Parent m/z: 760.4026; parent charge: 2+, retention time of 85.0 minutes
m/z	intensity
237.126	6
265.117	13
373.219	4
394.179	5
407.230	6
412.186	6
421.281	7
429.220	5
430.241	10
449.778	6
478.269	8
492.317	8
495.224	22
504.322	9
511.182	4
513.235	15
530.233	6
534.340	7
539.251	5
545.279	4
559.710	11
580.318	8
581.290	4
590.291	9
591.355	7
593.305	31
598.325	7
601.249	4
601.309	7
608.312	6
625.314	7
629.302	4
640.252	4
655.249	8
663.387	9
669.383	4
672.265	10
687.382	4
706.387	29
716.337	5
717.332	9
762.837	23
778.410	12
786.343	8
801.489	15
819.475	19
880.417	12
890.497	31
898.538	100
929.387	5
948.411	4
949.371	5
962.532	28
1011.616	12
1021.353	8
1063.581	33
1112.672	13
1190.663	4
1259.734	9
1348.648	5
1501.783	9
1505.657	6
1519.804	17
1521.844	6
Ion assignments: 534.340 [y4], 663.387 [y5], 778.410 [y6], 962.532 [y8], 1063.581 [y9], 629.302 [b7], 601.309 [a7]
Putative peptide: VGGGWTALDEFLVR
Chance of being right: 90%
Other candidates: nothing close
Molecular formula: C70H106N18O20
Mass error: +5.0 ppm
Share of listed intensity explained: 13%
Neutral mass: 1518.791 Da
Order not shown by the fragments: V1-W5, F11-R14

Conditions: The sample material stems from Adineta vaga. Sample details: material: whole animal soluble protein extract. enzyme=trypsin. The instrument was timsTOF Pro.